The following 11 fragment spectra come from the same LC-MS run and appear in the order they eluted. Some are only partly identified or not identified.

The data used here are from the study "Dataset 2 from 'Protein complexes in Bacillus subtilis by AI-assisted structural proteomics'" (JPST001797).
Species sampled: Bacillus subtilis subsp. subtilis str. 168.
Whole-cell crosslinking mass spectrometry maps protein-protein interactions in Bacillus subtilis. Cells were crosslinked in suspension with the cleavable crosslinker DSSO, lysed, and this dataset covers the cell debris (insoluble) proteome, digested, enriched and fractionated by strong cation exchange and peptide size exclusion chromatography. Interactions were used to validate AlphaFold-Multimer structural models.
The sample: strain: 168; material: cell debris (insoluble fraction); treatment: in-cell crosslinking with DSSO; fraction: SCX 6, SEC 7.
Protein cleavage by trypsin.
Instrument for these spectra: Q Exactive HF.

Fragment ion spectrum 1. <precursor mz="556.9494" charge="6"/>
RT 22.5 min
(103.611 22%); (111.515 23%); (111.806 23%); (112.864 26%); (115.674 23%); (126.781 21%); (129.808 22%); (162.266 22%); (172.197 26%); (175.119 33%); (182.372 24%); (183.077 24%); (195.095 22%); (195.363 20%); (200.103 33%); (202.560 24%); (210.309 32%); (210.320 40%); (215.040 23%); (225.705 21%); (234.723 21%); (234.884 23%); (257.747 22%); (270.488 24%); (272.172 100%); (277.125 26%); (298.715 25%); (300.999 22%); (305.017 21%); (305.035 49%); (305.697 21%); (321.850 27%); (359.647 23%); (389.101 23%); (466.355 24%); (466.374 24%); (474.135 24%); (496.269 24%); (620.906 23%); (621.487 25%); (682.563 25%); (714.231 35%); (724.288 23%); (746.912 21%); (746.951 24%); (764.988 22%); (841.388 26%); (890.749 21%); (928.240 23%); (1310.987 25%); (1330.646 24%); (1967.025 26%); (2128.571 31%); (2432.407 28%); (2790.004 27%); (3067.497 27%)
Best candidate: no peptide assigned

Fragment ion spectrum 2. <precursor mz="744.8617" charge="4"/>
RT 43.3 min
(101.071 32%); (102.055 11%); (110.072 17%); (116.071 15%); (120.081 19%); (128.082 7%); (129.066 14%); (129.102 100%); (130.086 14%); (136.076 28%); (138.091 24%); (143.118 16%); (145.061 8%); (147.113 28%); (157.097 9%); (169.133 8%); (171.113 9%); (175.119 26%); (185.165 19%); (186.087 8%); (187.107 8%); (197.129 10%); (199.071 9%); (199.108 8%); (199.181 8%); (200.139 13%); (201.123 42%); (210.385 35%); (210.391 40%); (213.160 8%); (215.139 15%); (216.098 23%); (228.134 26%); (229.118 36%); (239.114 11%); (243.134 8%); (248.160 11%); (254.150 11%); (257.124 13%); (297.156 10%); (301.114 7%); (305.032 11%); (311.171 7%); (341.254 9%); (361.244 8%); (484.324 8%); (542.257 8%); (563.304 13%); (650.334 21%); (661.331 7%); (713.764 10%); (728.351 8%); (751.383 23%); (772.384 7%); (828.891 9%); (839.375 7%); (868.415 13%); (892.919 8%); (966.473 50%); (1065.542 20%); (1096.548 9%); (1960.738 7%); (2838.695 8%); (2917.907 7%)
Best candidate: VESSSHQLNLM[+15.9949]NEGLQQVSQTSSDITK (good)
Matched peaks:
(101.071 32%) = Q immonium; (102.055 11%) = E immonium; (110.072 17%) = H immonium; (116.071 15%) = y2-NH3++; (120.081 19%) = ?; (128.082 7%) = ?; (129.066 14%) = ?; (129.102 100%) = y1-H2O; (130.086 14%) = y1-NH3; (136.076 28%) = ?; (138.091 24%) = ?; (143.118 16%) = ?; (145.061 8%) = ?; (147.113 28%) = y1; (157.097 9%) = ?; (169.133 8%) = ?; (171.113 9%) = ?; (175.119 26%) = ?; (185.165 19%) = ?; (186.087 8%) = ?; (187.107 8%) = ?; (197.129 10%) = ?; (199.071 9%) = ?; (199.108 8%) = ?; (199.181 8%) = ?; (200.139 13%) = ?; (201.123 42%) = a2; (210.385 35%) = ?; (210.391 40%) = ?; (213.160 8%) = ?; (215.139 15%) = ?; (216.098 23%) = ?; (228.134 26%) = ?; (229.118 36%) = b2; (239.114 11%) = ?; (243.134 8%) = ?; (248.160 11%) = y2; (254.150 11%) = ?; (257.124 13%) = ?; (297.156 10%) = ?; (301.114 7%) = int(NEG); (305.032 11%) = ?; (311.171 7%) = ?; (341.254 9%) = ?; (361.244 8%) = y3; (484.324 8%) = ?; (542.257 8%) = ?; (563.304 13%) = y5; (650.334 21%) = y6; (661.331 7%) = y12++; (713.764 10%) = ?; (728.351 8%) = ?; (751.383 23%) = y7; (772.384 7%) = ?; (828.891 9%) = ?; (839.375 7%) = ?; (868.415 13%) = b8; (892.919 8%) = ?; (966.473 50%) = y9; (1065.542 20%) = y10; (1096.548 9%) = ?; (1960.738 7%) = ?; (2838.695 8%) = ?; (2917.907 7%) = ?

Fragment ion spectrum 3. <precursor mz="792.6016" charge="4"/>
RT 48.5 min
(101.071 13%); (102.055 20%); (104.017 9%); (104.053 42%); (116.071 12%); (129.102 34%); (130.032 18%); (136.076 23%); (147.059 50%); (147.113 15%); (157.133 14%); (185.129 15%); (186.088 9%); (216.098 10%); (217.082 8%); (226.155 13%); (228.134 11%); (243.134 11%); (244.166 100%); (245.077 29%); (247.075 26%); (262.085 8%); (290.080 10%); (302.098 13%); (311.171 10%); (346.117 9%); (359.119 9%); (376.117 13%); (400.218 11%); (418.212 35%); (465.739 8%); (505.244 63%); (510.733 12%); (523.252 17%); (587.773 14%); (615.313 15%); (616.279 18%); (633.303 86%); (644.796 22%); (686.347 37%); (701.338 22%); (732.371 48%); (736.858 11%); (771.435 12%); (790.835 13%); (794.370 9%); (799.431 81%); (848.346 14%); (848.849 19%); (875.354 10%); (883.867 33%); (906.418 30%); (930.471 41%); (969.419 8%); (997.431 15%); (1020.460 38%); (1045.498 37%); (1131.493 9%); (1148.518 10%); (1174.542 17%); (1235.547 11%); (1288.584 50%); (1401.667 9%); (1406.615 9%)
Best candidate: SERLEALMDEGGLADC[+71.0371]GNSQNC[+71.0371]VQSC[+71.0371]PK (good)
Matched peaks:
(101.071 13%) = Q immonium; (102.055 20%) = E immonium; (104.017 9%) = ?; (104.053 42%) = M immonium; (116.071 12%) = ?; (129.102 34%) = y1-H2O; (130.032 18%) = ?; (136.076 23%) = ?; (147.059 50%) = ?; (147.113 15%) = y1; (157.133 14%) = int(AL-CO); (185.129 15%) = int(AL); (186.088 9%) = ?; (216.098 10%) = int(SQ); (217.082 8%) = b2; (226.155 13%) = y2-H2O; (228.134 11%) = int(VQ); (243.134 11%) = int(LE); (244.166 100%) = y2; (245.077 29%) = int(DE); (247.075 26%) = int(MD); (262.085 8%) = int(SC[+71.0371]); (290.080 10%) = int(DC[+71.0371]); (302.098 13%) = int(DEG); (311.171 10%) = ?; (346.117 9%) = int(C[+71.0371]GN); (359.119 9%) = int(DEGG); (376.117 13%) = int(MDE); (400.218 11%) = b7++; (418.212 35%) = y3; (465.739 8%) = b8++; (505.244 63%) = y4; (510.733 12%) = y8++; (523.252 17%) = b9++; (587.773 14%) = b10++; (615.313 15%) = b5; (616.279 18%) = b11++; (633.303 86%) = y5; (644.796 22%) = b12++; (686.347 37%) = b6; (701.338 22%) = b13++; (732.371 48%) = y6; (736.858 11%) = b14++; (771.435 12%) = a7; (790.835 13%) = y13++; (794.370 9%) = b15++; (799.431 81%) = b7; (848.346 14%) = y14++; (848.849 19%) = y14++ 13C; (875.354 10%) = y15-NH3++; (883.867 33%) = y15++; (906.418 30%) = y7; (930.471 41%) = b8; (969.419 8%) = ?; (997.431 15%) = y18++; (1020.460 38%) = y8; (1045.498 37%) = b9; (1131.493 9%) = b21++; (1148.518 10%) = y9; (1174.542 17%) = b10; (1235.547 11%) = y10; (1288.584 50%) = b12; (1401.667 9%) = b13; (1406.615 9%) = y12

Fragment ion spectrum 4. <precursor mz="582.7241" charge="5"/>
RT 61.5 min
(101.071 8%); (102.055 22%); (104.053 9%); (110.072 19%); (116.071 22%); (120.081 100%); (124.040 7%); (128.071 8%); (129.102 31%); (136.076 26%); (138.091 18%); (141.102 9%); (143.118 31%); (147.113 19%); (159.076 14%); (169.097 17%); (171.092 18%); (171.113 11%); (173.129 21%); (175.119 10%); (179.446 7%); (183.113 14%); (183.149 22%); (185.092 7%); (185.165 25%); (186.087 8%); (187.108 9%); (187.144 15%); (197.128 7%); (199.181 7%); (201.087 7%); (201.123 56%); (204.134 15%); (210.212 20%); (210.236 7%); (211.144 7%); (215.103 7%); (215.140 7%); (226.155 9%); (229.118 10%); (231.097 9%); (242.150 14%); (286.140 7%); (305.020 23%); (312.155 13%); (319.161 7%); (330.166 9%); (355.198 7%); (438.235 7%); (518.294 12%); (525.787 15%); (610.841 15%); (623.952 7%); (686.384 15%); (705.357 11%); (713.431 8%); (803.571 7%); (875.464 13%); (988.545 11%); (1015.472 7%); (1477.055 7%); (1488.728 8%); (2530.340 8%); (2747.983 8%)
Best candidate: VTEVLQTPDHVLPLFGLAVGHPANLSGK (good)
Matched peaks:
(101.071 8%) = Q immonium; (102.055 22%) = E immonium; (104.053 9%) = ?; (110.072 19%) = H immonium; (116.071 22%) = ?; (120.081 100%) = F immonium; (124.040 7%) = ?; (128.071 8%) = ?; (129.102 31%) = y1-H2O; (136.076 26%) = ?; (138.091 18%) = ?; (141.102 9%) = ?; (143.118 31%) = ?; (147.113 19%) = y1; (159.076 14%) = ?; (169.097 17%) = ?; (171.092 18%) = ?; (171.113 11%) = ?; (173.129 21%) = a2; (175.119 10%) = ?; (179.446 7%) = ?; (183.113 14%) = b2-H2O; (183.149 22%) = ?; (185.092 7%) = ?; (185.165 25%) = ?; (186.087 8%) = ?; (187.108 9%) = y2-NH3; (187.144 15%) = ?; (197.128 7%) = ?; (199.181 7%) = ?; (201.087 7%) = ?; (201.123 56%) = b2; (204.134 15%) = y2; (210.212 20%) = ?; (210.236 7%) = ?; (211.144 7%) = ?; (215.103 7%) = ?; (215.140 7%) = ?; (226.155 9%) = ?; (229.118 10%) = ?; (231.097 9%) = ?; (242.150 14%) = int(GLA); (286.140 7%) = ?; (305.020 23%) = ?; (312.155 13%) = b3-H2O; (319.161 7%) = ?; (330.166 9%) = b3; (355.198 7%) = ?; (438.235 7%) = ?; (518.294 12%) = y5; (525.787 15%) = y11++; (610.841 15%) = y13++; (623.952 7%) = ?; (686.384 15%) = y7; (705.357 11%) = ?; (713.431 8%) = ?; (803.571 7%) = ?; (875.464 13%) = ?; (988.545 11%) = ?; (1015.472 7%) = ?; (1477.055 7%) = ?; (1488.728 8%) = ?; (2530.340 8%) = ?; (2747.983 8%) = ?

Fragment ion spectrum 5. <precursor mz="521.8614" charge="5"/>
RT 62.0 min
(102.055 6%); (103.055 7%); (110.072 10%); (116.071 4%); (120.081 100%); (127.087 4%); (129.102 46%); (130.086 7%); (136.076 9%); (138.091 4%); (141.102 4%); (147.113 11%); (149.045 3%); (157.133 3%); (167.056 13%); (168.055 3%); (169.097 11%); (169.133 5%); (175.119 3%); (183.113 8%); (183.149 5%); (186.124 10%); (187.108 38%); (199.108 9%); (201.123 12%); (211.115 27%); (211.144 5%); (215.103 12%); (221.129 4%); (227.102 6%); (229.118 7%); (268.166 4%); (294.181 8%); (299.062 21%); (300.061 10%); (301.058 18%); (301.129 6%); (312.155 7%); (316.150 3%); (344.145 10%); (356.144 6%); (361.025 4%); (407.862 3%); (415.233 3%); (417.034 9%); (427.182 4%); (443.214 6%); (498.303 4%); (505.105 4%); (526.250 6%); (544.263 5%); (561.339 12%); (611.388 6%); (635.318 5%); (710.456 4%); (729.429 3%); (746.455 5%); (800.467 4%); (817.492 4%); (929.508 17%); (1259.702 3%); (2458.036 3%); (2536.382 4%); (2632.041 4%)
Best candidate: DVEVTFPEEYHAEELAGKPAVFK (good)
Matched peaks:
(102.055 6%) = E immonium; (103.055 7%) = ?; (110.072 10%) = H immonium; (116.071 4%) = ?; (120.081 100%) = F immonium; (127.087 4%) = ?; (129.102 46%) = y1-H2O; (130.086 7%) = y1-NH3; (136.076 9%) = Y immonium; (138.091 4%) = ?; (141.102 4%) = int(PA-CO); (147.113 11%) = y1; (149.045 3%) = ?; (157.133 3%) = ?; (167.056 13%) = ?; (168.055 3%) = ?; (169.097 11%) = int(PA); (169.133 5%) = ?; (175.119 3%) = ?; (183.113 8%) = int(VT-H2O); (183.149 5%) = ?; (186.124 10%) = int(GK); (187.108 38%) = a2; (199.108 9%) = int(PE-CO); (201.123 12%) = int(VT); (211.115 27%) = ?; (211.144 5%) = ?; (215.103 12%) = b2; (221.129 4%) = ?; (227.102 6%) = int(PE); (229.118 7%) = int(VE); (268.166 4%) = int(PAV); (294.181 8%) = y2; (299.062 21%) = ?; (300.061 10%) = ?; (301.058 18%) = ?; (301.129 6%) = int(YH); (312.155 7%) = ?; (316.150 3%) = a3; (344.145 10%) = b3; (356.144 6%) = int(PEE); (361.025 4%) = ?; (407.862 3%) = ?; (415.233 3%) = int(PAVF); (417.034 9%) = ?; (427.182 4%) = ?; (443.214 6%) = b4; (498.303 4%) = ?; (505.105 4%) = ?; (526.250 6%) = b5-H2O; (544.263 5%) = b5; (561.339 12%) = y5; (611.388 6%) = ?; (635.318 5%) = ?; (710.456 4%) = ?; (729.429 3%) = y7-NH3; (746.455 5%) = y7; (800.467 4%) = y8-NH3; (817.492 4%) = y8; (929.508 17%) = ?; (1259.702 3%) = y12; (2458.036 3%) = ?; (2536.382 4%) = ?; (2632.041 4%) = ?

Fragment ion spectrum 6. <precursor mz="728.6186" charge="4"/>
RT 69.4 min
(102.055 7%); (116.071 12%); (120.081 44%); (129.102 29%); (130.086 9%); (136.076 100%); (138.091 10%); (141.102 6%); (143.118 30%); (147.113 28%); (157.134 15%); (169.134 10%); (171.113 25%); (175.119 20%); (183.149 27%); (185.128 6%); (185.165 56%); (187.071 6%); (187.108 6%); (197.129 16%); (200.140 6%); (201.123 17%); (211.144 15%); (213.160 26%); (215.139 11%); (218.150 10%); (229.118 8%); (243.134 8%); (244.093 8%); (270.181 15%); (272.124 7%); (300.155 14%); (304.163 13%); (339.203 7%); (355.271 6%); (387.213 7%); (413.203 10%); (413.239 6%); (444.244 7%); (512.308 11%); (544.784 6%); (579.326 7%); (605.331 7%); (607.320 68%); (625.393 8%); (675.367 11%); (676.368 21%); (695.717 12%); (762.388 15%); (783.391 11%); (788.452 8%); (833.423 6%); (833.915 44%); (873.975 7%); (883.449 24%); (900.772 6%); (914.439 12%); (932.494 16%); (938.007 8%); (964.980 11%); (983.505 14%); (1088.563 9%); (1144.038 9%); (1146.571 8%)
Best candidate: no peptide assigned

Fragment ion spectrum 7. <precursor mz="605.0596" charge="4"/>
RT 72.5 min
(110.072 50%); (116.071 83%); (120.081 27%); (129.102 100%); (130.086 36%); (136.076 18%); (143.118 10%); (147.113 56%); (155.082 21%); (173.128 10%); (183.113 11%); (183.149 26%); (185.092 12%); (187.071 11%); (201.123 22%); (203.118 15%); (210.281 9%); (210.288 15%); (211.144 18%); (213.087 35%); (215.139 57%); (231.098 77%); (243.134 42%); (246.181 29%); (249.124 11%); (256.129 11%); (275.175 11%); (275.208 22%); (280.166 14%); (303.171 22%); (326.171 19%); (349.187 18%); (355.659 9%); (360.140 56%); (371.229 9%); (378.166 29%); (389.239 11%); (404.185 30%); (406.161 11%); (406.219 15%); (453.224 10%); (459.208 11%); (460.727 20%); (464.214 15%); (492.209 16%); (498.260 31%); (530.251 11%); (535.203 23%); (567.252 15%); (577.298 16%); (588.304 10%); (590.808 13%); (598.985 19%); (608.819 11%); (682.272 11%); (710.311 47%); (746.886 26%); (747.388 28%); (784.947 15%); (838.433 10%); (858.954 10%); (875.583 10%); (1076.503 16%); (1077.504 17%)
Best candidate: [+42.0106]-M[+15.9949]AFEFKLPDIGEGIHEGEIVK (tentative); else M[+15.9949]AFEFK[+42.0106]LPDIGEGIHEGEIVK (speculative)
Matched peaks, assuming the first:
(110.072 50%) = H immonium; (116.071 83%) = ?; (120.081 27%) = F immonium; (129.102 100%) = y1-H2O; (130.086 36%) = y1-NH3; (136.076 18%) = ?; (143.118 10%) = ?; (147.113 56%) = y1; (155.082 21%) = ?; (173.128 10%) = ?; (183.113 11%) = ?; (183.149 26%) = ?; (185.092 12%) = ?; (187.071 11%) = ?; (201.123 22%) = ?; (203.118 15%) = ?; (210.281 9%) = ?; (210.288 15%) = ?; (211.144 18%) = ?; (213.087 35%) = ?; (215.139 57%) = ?; (231.098 77%) = ?; (243.134 42%) = ?; (246.181 29%) = y2; (249.124 11%) = ?; (256.129 11%) = ?; (275.175 11%) = ?; (275.208 22%) = ?; (280.166 14%) = ?; (303.171 22%) = ?; (326.171 19%) = ?; (349.187 18%) = ?; (355.659 9%) = ?; (360.140 56%) = ?; (371.229 9%) = ?; (378.166 29%) = ?; (389.239 11%) = ?; (404.185 30%) = ?; (406.161 11%) = ?; (406.219 15%) = y7++; (453.224 10%) = ?; (459.208 11%) = ?; (460.727 20%) = ?; (464.214 15%) = ?; (492.209 16%) = ?; (498.260 31%) = y14+++; (530.251 11%) = ?; (535.203 23%) = ?; (567.252 15%) = ?; (577.298 16%) = ?; (588.304 10%) = ?; (590.808 13%) = ?; (598.985 19%) = ?; (608.819 11%) = ?; (682.272 11%) = ?; (710.311 47%) = ?; (746.886 26%) = y14++; (747.388 28%) = y14++ 13C; (784.947 15%) = ?; (838.433 10%) = ?; (858.954 10%) = y16-NH3++; (875.583 10%) = ?; (1076.503 16%) = ?; (1077.504 17%) = ?

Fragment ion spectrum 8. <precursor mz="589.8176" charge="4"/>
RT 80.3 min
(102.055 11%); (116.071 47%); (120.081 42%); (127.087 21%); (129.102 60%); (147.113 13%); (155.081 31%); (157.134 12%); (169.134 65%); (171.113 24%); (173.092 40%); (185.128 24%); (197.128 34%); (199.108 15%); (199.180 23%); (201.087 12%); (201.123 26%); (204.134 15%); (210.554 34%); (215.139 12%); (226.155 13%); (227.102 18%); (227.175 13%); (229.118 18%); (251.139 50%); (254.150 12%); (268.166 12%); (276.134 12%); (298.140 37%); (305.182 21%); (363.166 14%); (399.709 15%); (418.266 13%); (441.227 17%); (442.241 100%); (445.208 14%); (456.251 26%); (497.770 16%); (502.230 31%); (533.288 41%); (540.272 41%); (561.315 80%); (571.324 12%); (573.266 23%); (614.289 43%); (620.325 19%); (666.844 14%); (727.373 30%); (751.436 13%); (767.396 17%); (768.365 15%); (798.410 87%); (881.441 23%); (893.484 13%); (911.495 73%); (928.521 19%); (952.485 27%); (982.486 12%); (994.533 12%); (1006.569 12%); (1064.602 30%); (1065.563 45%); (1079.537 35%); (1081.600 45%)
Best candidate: NRDIDLALLGPVPTNFSDITGK (firm)
Matched peaks:
(102.055 11%) = ?; (116.071 47%) = ?; (120.081 42%) = F immonium; (127.087 21%) = ?; (129.102 60%) = y1-H2O; (147.113 13%) = y1; (155.081 31%) = ?; (157.134 12%) = ?; (169.134 65%) = ?; (171.113 24%) = ?; (173.092 40%) = ?; (185.128 24%) = ?; (197.128 34%) = ?; (199.108 15%) = ?; (199.180 23%) = ?; (201.087 12%) = ?; (201.123 26%) = y4-NH3++; (204.134 15%) = y2; (210.554 34%) = ?; (215.139 12%) = ?; (226.155 13%) = ?; (227.102 18%) = ?; (227.175 13%) = ?; (229.118 18%) = ?; (251.139 50%) = ?; (254.150 12%) = int(GPV); (268.166 12%) = int(LGP); (276.134 12%) = ?; (298.140 37%) = ?; (305.182 21%) = y3; (363.166 14%) = int(TNF); (399.709 15%) = b7++; (418.266 13%) = y4; (441.227 17%) = ?; (442.241 100%) = ?; (445.208 14%) = ?; (456.251 26%) = b8++; (497.770 16%) = ?; (502.230 31%) = ?; (533.288 41%) = y5; (540.272 41%) = y10++; (561.315 80%) = ?; (571.324 12%) = ?; (573.266 23%) = ?; (614.289 43%) = b5; (620.325 19%) = y6; (666.844 14%) = y13++; (727.373 30%) = b6; (751.436 13%) = ?; (767.396 17%) = y7; (768.365 15%) = ?; (798.410 87%) = b7; (881.441 23%) = y8; (893.484 13%) = b8-H2O; (911.495 73%) = b8; (928.521 19%) = ?; (952.485 27%) = ?; (982.486 12%) = y9; (994.533 12%) = ?; (1006.569 12%) = b9-H2O; (1064.602 30%) = ?; (1065.563 45%) = ?; (1079.537 35%) = y10; (1081.600 45%) = b10

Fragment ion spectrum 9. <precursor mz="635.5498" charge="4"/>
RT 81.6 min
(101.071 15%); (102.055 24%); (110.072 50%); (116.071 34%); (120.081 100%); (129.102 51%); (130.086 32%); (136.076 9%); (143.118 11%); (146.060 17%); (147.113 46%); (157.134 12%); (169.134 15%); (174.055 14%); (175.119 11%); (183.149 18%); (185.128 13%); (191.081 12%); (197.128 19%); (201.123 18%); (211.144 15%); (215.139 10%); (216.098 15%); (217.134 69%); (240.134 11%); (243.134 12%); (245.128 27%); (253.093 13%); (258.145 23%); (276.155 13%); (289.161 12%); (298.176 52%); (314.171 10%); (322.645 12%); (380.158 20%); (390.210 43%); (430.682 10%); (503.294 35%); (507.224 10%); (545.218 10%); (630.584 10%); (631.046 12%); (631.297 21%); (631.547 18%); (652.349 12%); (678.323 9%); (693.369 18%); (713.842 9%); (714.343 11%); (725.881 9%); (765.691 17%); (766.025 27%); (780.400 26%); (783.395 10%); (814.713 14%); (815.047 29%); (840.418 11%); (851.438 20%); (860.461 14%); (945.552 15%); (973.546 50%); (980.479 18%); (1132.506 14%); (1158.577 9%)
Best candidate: no confident match

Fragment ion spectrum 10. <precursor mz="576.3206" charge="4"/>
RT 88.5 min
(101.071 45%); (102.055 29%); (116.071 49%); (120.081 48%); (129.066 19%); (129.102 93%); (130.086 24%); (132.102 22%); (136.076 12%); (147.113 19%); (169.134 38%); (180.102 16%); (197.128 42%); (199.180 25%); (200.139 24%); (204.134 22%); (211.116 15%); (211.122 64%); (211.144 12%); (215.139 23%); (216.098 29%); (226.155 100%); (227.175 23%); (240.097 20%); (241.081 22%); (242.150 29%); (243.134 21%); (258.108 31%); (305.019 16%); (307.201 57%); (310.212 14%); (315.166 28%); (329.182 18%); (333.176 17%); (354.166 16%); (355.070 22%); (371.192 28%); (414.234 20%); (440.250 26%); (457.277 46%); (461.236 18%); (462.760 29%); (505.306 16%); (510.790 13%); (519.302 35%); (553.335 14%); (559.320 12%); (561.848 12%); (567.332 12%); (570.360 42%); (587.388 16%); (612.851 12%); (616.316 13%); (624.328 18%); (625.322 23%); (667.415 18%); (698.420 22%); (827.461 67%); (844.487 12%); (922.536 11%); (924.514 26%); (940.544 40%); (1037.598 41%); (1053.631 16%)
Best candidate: no confident match

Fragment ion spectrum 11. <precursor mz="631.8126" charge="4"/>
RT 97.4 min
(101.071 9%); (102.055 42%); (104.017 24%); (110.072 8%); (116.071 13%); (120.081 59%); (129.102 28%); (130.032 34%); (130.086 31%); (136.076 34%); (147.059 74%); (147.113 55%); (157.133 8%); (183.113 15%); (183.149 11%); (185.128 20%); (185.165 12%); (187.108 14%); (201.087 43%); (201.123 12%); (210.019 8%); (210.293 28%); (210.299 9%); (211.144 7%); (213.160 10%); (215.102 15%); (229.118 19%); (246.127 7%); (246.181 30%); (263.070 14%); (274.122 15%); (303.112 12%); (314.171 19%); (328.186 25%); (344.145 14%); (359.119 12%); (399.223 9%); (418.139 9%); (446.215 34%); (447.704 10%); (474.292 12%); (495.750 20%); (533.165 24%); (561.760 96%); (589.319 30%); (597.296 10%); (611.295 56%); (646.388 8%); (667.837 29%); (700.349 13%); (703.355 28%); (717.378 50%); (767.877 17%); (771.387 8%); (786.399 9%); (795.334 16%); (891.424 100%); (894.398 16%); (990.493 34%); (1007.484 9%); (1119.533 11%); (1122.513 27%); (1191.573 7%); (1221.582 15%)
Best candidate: M[+15.9949]DFKQEVLDVLAEVC[+71.0371]QDDIVK (good)
Matched peaks:
(101.071 9%) = Q immonium; (102.055 42%) = E immonium; (104.017 24%) = ?; (110.072 8%) = ?; (116.071 13%) = ?; (120.081 59%) = F immonium; (129.102 28%) = y1-H2O; (130.032 34%) = ?; (130.086 31%) = y1-NH3; (136.076 34%) = ?; (147.059 74%) = ?; (147.113 55%) = y1; (157.133 8%) = int(LA-CO); (183.113 15%) = ?; (183.149 11%) = ?; (185.128 20%) = int(LA); (185.165 12%) = int(VL-CO); (187.108 14%) = int(DV-CO); (201.087 43%) = int(AE); (201.123 12%) = int(EV-CO); (210.019 8%) = ?; (210.293 28%) = ?; (210.299 9%) = ?; (211.144 7%) = ?; (213.160 10%) = int(VL); (215.102 15%) = int(DV); (229.118 19%) = int(EV); (246.127 7%) = int(VC[+71.0371]-CO); (246.181 30%) = y2; (263.070 14%) = b2; (274.122 15%) = int(VC[+71.0371]); (303.112 12%) = int(C[+71.0371]Q); (314.171 19%) = int(LAE); (328.186 25%) = int(VLD); (344.145 14%) = int(DDI); (359.119 12%) = int(QDD); (399.223 9%) = int(DVLA); (418.139 9%) = int(C[+71.0371]QD); (446.215 34%) = y7++; (447.704 10%) = b7++; (474.292 12%) = y4; (495.750 20%) = y8++; (533.165 24%) = int(C[+71.0371]QDD); (561.760 96%) = b9++; (589.319 30%) = y5; (597.296 10%) = ?; (611.295 56%) = b10++; (646.388 8%) = ?; (667.837 29%) = b11++; (700.349 13%) = y6-NH3; (703.355 28%) = b12++; (717.378 50%) = y6; (767.877 17%) = b13++; (771.387 8%) = ?; (786.399 9%) = ?; (795.334 16%) = b6; (891.424 100%) = y7; (894.398 16%) = b7; (990.493 34%) = y8; (1007.484 9%) = b8; (1119.533 11%) = y9; (1122.513 27%) = b9; (1191.573 7%) = ?; (1221.582 15%) = b10